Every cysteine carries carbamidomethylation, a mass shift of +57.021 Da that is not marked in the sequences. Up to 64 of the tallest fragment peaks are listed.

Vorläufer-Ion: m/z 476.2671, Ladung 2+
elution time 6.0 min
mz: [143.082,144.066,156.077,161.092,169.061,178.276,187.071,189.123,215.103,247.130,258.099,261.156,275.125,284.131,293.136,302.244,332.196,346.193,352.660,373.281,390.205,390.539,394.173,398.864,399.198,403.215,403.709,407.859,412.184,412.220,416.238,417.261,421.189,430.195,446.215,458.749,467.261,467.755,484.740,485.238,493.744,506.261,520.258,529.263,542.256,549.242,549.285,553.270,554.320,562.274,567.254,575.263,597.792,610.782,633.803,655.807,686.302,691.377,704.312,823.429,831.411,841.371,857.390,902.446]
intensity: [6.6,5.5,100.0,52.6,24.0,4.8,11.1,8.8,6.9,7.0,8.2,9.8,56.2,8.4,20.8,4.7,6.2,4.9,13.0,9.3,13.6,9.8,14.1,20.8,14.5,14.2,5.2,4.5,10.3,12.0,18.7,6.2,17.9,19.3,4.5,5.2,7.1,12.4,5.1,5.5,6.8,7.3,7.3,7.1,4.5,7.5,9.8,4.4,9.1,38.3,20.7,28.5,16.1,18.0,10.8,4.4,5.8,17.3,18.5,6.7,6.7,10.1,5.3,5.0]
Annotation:
b2	261.16
b3	417.26
b4	554.32
b5	691.38
b5²⁺	346.19
b6²⁺	403.22
prec-H2O²⁺	467.26
prec-NH3²⁺	467.76
Candidates, best first: {"LFRHHNK": "90%"}
Elemental formula: C43H66N16O9 | Calculated mass: 950.5199 Da | Explained intensity: 9% | Bonds covered: 5 of 6 | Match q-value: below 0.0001 | Residues the ladder does not order: L1-F2

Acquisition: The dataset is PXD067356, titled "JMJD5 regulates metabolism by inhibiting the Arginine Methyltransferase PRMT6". The study covers Homo sapiens and Mus musculus. PAC digest on HILIC beads (KingFisher) with trypsin; nanoLC on 25 cm Aurora C18 column, 70 min gradient; Orbitrap Fusion Lumos, DIA mode (45 windows). Experimental condition: genotype: JMJD5 catalytically dead mutant. The digest was prepared with trypsin. Data were collected with HCD fragmentation on Orbitrap Fusion Lumos.